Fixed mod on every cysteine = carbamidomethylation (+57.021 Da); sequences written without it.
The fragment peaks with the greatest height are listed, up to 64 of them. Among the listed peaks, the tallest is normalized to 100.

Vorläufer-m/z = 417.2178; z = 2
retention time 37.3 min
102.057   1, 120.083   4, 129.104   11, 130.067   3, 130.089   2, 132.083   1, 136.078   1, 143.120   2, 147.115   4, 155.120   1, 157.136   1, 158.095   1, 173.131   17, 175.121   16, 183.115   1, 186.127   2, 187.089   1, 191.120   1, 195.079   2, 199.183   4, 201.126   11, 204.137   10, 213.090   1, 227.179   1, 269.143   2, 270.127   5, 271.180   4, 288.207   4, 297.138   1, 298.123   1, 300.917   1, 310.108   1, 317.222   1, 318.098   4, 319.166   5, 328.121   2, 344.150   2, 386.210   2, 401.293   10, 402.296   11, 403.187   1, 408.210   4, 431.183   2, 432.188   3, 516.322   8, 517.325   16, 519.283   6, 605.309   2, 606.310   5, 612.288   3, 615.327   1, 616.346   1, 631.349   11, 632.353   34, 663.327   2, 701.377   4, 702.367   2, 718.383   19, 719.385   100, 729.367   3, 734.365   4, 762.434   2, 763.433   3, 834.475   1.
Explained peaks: 147.115 is y1 +K, 204.137 is y2 +G, 319.166 is y3 +D, 519.283 is y5 +SI, 130.089 is y1-NH3, 297.138 is b2-H2O, 298.123 is b2-NH3, 612.288 is b5-H2O, 408.210 is precursor-H2O++
Top candidate: QWSIDGK
Match confidence: 90%
PTMs: none
Molecular formula: C37H56N10O12
Monoisotopic mass: 832.4079 Da
Share of listed intensity explained: 9%
Bonds covered: 4 of 6
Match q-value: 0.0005
Source protein: Mannose-6-phosphate isomerase (manA, A0AAW8R8Z0)
Organism: Carnobacterium divergens
Precursor neutral mass: 832.421 Da

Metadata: The sample: material: bacterial cells; medium: meat simulation medium; time: exponential growth phase. Digested with trypsin. MS instrument: Q Exactive HF-X | fragmentation: HCD.